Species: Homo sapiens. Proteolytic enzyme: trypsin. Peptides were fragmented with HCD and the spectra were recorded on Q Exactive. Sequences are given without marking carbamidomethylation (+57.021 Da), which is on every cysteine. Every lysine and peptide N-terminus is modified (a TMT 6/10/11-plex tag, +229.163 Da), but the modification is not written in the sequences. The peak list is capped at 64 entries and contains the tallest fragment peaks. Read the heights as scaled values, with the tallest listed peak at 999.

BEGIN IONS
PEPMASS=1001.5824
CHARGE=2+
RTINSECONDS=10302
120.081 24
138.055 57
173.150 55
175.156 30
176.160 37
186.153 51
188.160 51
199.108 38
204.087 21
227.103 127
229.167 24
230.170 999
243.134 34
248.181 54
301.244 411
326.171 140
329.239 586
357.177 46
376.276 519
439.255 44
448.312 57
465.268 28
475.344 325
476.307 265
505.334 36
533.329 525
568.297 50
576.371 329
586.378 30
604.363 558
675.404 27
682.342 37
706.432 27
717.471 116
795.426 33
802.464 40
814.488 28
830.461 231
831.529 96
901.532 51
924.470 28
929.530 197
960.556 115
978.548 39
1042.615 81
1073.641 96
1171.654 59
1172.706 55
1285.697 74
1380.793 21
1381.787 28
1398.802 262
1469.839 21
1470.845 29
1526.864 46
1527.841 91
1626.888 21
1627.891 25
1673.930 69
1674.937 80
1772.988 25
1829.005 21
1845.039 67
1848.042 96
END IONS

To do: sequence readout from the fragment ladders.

The precursor, m/z 1001.5824 with charge state 2+, has neutral mass 2001.150 Da.

y-ion series, C-terminus onward, starting at 19.018 (water plus a proton):
y1 376.276: +357.258 = K(+229.16)
y2 475.344: +99.068 = V
y4 717.471: +242.127 = possibly E + L/I
y6 960.556: +243.085 = possibly D + Q, or E + N, or G + W
y7 1073.641: +113.085 = L/I
y8 1172.706: +99.065 = V
y? 1469.839: +297.133 = an unresolved gap
y? 1526.864: +57.025 = G
y? 1673.930: +147.066 = F
From the last y ion to the intact peptide (MH+): 328.23 = V with the terminal +229.16

b series, reading in from the N-terminus, initial value a proton (1.007):
b1 329.239: +328.232 = V with the terminal +229.16
b2 476.307: +147.068 = F
b3 533.329: +57.022 = G
b4 604.363: +71.034 = A
b6 830.461: +226.098 = possibly E + P
b7 929.530: +99.069 = V
b8 1042.615: +113.085 = L/I
b9 1171.654: +129.039 = E
b10 1285.697: +114.043 = N
b? 1626.888: +341.191 = an unresolved gap
Remaining mass between the last b ion and MH+ - H2O: 357.26 = K(+229.16)

Result: VFGA[226.098 Da]VLEN[242.127 Da]VK, incomplete where a mass is shown. Mass does not tell L from I, so L stands for either.

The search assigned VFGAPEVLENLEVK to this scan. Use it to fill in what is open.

The gap of 226.098 is PE, calculated 226.095.
The gap of 242.127 is LE, calculated 242.127.
Whole peptide: calculated 2001.155 Da, measured 2001.150.

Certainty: almost certain, 99%
Fragment assignments: 376.276 y1, 475.344 y2, 717.471 y4, 960.556 y6, 1073.641 y7, 1172.706 y8, 1469.839 y11, 1526.864 y12, 1673.930 y13, 329.239 b1, 476.307 b2, 533.329 b3, 604.363 b4, 830.461 b6, 929.530 b7, 1042.615 b8, 1171.654 b9, 1285.697 b10, 1626.888 b13, 586.378 y3-H2O, 814.488 y5-NH3, 1381.787 y10-NH3, 301.244 a1, 448.312 a2, 505.334 a3, 576.371 a4, 802.464 a6, 901.532 a7, 199.108 internal PE-CO, 227.103 internal PE, 243.134 internal LE, 326.171 internal PEV, 357.177 internal LEN, 439.255 internal PEVL, 568.297 internal PEVLE, 682.342 internal PEVLEN, 120.081 immonium F, 230.170 cleaved tag, 1470.845 y11+i, 1627.891 b13+i, 1674.937 y13+i